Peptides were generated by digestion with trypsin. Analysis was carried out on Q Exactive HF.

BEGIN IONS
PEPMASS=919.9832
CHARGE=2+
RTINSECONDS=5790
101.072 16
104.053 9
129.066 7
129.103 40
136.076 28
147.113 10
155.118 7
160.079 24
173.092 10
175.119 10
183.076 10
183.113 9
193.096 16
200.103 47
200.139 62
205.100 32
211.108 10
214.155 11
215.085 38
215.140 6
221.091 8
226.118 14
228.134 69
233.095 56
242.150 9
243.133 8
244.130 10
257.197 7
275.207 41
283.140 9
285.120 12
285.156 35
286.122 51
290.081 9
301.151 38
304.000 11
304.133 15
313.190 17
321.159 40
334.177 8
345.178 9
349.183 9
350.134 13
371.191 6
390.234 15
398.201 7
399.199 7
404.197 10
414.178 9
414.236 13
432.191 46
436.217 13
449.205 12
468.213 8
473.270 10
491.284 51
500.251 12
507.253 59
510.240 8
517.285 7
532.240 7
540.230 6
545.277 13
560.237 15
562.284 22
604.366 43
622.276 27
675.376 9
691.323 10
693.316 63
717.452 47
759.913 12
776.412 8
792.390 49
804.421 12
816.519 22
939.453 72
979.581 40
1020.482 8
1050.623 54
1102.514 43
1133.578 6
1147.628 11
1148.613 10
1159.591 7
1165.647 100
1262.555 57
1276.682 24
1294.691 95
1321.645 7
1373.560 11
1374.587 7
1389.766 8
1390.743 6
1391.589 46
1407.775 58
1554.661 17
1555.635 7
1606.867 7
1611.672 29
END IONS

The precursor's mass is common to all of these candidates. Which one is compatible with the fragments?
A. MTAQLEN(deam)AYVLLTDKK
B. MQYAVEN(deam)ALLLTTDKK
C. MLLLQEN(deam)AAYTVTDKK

A, that is, MTAQLEN(deam)AYVLLTDKK.

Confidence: confident
Identified fragments:
147.113 y1
275.207 y2
390.234 y3
491.284 y4
604.366 y5
717.452 y6
816.519 y7
979.581 y8
1050.623 y9
1165.647 y10
1294.691 y11
1407.775 y12
1606.867 y14
233.095 b2
304.133 b3
432.191 b4
545.277 b5
129.103 y1-H2O
257.197 y2-H2O
473.270 y4-H2O
1147.628 y10-H2O
1148.613 y10-NH3
1276.682 y11-H2O
1389.766 y12-H2O
1390.743 y12-NH3
759.913 y13-NH3++
215.085 b2-H2O
286.122 b3-H2O
414.178 b4-H2O
205.100 a2
404.197 a4
173.092 int TA
200.103 int AQ
214.155 int QL-CO
215.140 int LT
242.150 int QL
243.133 int LE
244.130 int DK
283.140 int TAQ-H2O
301.151 int TAQ
313.190 int AQL
334.177 int AYV
345.178 int TDK
350.134 int N(deam)AY
371.191 int QLE
414.236 int TAQL
449.205 int N(deam)AYV
101.072 imm. Q
104.053 imm. M
136.076 imm. Y